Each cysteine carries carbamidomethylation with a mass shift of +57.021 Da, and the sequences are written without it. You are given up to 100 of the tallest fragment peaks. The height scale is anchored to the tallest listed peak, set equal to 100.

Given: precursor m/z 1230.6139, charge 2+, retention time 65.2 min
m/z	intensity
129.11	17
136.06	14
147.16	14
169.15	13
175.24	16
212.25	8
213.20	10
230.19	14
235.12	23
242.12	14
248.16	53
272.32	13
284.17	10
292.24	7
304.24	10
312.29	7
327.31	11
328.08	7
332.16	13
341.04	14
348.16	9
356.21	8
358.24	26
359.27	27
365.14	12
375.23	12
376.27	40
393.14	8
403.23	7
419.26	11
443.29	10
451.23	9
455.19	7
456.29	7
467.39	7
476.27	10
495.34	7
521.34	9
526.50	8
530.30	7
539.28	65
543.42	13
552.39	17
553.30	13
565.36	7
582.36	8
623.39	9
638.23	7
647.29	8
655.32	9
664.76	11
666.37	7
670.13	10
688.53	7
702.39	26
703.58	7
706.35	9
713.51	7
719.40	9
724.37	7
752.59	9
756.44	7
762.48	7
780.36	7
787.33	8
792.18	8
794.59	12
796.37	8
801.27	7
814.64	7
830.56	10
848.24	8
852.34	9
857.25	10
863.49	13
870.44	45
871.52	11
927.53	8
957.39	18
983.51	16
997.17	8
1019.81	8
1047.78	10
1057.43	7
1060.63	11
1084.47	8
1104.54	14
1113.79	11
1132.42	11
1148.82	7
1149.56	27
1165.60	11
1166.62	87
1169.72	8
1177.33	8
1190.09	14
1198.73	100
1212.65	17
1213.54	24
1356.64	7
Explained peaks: [(147.16, "y(1) +K"), (248.16, "y(2) +T"), (376.27, "y(3) +Q"), (539.28, "y(4) +Y"), (702.39, "y(5) +Y"), (870.44, "y(7) +PA"), (957.39, "y(8) +S"), (1104.54, "y(9) +F"), (1113.79, "y(19)^2"), (235.12, "b(2) +SM(+15.99)"), (348.16, "b(3) +I"), (476.27, "b(4) +Q"), (719.40, "b(6) +NE"), (1356.64, "b(12)"), (752.59, "b(13)^2 +F"), (129.11, "y(1)-H2O"), (230.19, "y(2)-H2O"), (358.24, "y(3)-H2O"), (756.44, "y(6)-NH3"), (762.48, "a(7)"), (863.49, "a(8)"), (136.06, "imm Y"), (703.58, "y(5) iso1"), (871.52, "y(7) iso1")]
Proposed sequence: SM(+15.99)IQNEATRPLVFSPAYYQTK
P(correct): 0.99
Mods: oxidation on M2; Chemical formula: C110H170N28O34S; Precursor error: -0.9 ppm; Bond coverage: 12 of 20; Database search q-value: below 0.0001; Measured neutral mass: 2459.213 Da; Residues whose order the peaks leave open: S1-M2, N5-E6, A7-V12, P15-A16

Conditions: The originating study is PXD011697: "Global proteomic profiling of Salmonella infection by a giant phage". Sample conditions: organism: Salmonella enterica serovar Typhimurium; material: cells; medium: M9CA medium with glucose. The digestion used trypsin. The instrument was Orbitrap Fusion Lumos. The fragment scans are low resolution (about ±0.5 m/z).